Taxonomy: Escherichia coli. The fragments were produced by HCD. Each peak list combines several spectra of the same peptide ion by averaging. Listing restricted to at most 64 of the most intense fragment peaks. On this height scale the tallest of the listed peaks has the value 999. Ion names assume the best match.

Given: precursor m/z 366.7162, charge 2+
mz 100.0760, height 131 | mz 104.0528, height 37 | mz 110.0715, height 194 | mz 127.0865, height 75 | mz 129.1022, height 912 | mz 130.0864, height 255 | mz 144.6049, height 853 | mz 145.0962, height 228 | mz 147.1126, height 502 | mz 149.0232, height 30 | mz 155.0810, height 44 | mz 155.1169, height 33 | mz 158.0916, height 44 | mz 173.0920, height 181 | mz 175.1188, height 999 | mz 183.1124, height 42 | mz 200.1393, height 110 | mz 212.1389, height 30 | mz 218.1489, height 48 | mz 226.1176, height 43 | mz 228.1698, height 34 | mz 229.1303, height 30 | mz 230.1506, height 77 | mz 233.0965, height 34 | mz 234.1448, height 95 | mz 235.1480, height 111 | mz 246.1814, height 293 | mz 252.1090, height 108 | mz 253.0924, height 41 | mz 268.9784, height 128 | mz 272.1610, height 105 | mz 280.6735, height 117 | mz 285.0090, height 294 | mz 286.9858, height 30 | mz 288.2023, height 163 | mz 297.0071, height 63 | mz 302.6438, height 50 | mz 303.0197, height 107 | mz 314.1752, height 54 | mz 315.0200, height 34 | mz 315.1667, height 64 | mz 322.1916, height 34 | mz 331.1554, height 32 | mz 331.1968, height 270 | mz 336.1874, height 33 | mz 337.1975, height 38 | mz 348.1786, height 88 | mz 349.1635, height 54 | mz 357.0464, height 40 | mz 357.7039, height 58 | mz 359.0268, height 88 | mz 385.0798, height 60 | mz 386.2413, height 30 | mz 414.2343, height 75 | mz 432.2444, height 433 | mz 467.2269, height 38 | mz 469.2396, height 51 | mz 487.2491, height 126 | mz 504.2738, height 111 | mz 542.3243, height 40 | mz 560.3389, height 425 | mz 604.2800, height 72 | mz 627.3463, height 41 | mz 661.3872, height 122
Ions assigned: 147.11 y1, 246.18 y2, 432.24 y4, 560.34 y5, 280.67 y5++, 661.39 y6, 331.20 y6++, 173.09 b2, 487.25 b5, 129.10 y1-H2O, 130.09 y1-NH3, 228.17 y2-H2O, 414.23 y4-H2O, 542.32 y5-H2O, 272.16 y5-NH3++, 322.19 y6-H2O++, 155.08 b2-H2O, 469.24 b5-H2O, 145.10 a2, 315.17 int(KGE)
Possible sequences:
  ATKGEVK: 0.99
PTMs: none
Explained intensity: 47%
Backbone bonds with an ion: 5 of 6
Order not shown by the fragments: G4-E5